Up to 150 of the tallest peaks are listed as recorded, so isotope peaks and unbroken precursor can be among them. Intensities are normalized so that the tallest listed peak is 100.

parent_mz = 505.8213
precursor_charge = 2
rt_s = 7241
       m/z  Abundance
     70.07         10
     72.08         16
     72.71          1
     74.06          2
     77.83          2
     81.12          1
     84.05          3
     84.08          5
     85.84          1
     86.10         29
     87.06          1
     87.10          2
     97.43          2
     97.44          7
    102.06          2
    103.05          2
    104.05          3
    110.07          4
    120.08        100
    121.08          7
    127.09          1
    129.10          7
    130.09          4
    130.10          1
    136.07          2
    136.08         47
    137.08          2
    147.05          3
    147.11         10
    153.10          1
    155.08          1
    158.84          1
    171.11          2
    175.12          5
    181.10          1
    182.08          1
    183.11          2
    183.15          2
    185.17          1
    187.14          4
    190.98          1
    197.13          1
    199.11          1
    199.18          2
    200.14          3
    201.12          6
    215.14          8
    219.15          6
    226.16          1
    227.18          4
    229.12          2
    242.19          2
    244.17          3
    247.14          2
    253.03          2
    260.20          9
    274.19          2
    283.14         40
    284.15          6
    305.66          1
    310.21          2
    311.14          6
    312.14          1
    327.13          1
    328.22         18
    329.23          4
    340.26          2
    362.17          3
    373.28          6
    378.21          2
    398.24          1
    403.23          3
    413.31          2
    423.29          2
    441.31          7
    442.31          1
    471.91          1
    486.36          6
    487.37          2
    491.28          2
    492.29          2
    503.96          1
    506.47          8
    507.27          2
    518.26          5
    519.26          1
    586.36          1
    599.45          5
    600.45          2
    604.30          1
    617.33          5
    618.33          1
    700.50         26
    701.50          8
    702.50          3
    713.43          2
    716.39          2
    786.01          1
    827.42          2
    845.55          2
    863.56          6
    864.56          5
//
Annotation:
  147.11 y1+
  260.20 y2+
  373.28 y3+
  486.36 y4+
  599.45 y5+
  700.50 y6+
  863.56 y7+
  311.14 b2+
  129.10 y1-H2O+
  130.09 y1-NH3+
  242.19 y2-H2O+
  845.55 y7-H2O+
  283.14 a2+
  187.14 internal TL-CO
  197.13 internal TL-H2O
  199.18 internal LL-CO
  215.14 internal TL
  227.18 internal LL
  310.21 internal TLL-H2O
  328.22 internal TLL
  340.26 internal LLI
  378.21 internal YTL
  441.31 internal TLLI
  74.06 imm(T)
  84.08 imm(K-NH3)
  86.10 imm(L/I)
  120.08 imm(F)
  136.08 imm(Y)
  87.10 imm(L/I) isotope
  121.08 imm(F) isotope
  137.08 imm(Y) isotope
  284.15 a2+ isotope
  312.14 b2+ isotope
  329.23 internal TLL isotope
  442.31 internal TLLI isotope
  487.37 y4+ isotope
  600.45 y5+ isotope
  701.50 y6+ isotope
  702.50 y6+ 2nd isotope
  864.56 y7+ isotope
Best candidate: FYTLLILK
Certainty: high, 99%
PTMs: none
Calculated monoisotopic mass: 1009.6212 Da
Precursor mass error: +6.8 ppm
Share of listed intensity explained: 72%
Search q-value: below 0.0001
Precursor neutral mass: 1009.628 Da

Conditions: The sample was sourced from Mus musculus. Enzyme: trypsin. Which instrument and fragmentation? Q Exactive Plus and HCD.